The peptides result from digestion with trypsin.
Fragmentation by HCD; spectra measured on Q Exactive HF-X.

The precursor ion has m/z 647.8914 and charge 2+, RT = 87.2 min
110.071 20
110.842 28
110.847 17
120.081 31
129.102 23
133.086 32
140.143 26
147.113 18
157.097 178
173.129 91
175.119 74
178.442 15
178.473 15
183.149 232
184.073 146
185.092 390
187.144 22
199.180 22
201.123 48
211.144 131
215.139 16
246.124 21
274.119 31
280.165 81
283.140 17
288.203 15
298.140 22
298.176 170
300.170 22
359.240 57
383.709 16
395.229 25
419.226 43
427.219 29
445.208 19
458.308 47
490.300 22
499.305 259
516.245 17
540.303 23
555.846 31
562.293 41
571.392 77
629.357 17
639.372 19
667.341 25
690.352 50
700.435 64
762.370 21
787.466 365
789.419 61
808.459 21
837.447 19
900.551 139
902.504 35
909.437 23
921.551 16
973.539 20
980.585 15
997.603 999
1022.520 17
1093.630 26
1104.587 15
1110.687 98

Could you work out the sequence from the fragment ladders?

The uncharged mass of the precursor at m/z 647.8914 (2+) is 1293.768 Da.

y series from the C-terminal end, starting value H2O + H+ (19.018):
y1 175.119: +156.101 = R
y2 288.203: +113.084 = L/I
y3 359.240: +71.037 = A
y4 458.308: +99.068 = V
y5 571.392: +113.084 = L/I
y6 700.435: +129.043 = E
y7 787.466: +87.031 = S
y8 900.551: +113.085 = L/I
y9 997.603: +97.052 = P
y10 1110.687: +113.084 = L/I
Remainder from the last y ion to MH+: 184.09 = maybe P + S; order not shown

b series (read from the N-terminus; start 1.007, a proton):
b2 185.092: +184.085 = maybe P + S; order not shown
b3 298.176: +113.084 = L/I
b4 395.229: +97.053 = P

That gives (184.085 Da)LPLSELVALR; these steps do not settle the rest. Each L may be isoleucine.

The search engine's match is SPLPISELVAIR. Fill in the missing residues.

184.085 = SP (calculated 184.085)
The whole peptide comes to 1293.766 Da, against 1293.768 measured.

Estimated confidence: 0.99
Marked peaks:
a2: 157.097
internal-IS-CO: 173.129
y1: 175.119
internal-PL-CO: 183.149
b2: 185.092
internal-IS: 201.123
internal-PL: 211.144
b3-H2O: 280.165
y2: 288.203
b3: 298.176
y3: 359.240
b4: 395.229
internal-PISE: 427.219
y4: 458.308
b5-H2O: 490.300
y9(2+): 499.305
internal-PISEL: 540.303
y10(2+): 555.846
y5: 571.392
precursor-NH3(2+): 639.372
y6: 700.435
y7: 787.466
y8: 900.551
y9-NH3: 980.585
y9: 997.603
y10: 1110.687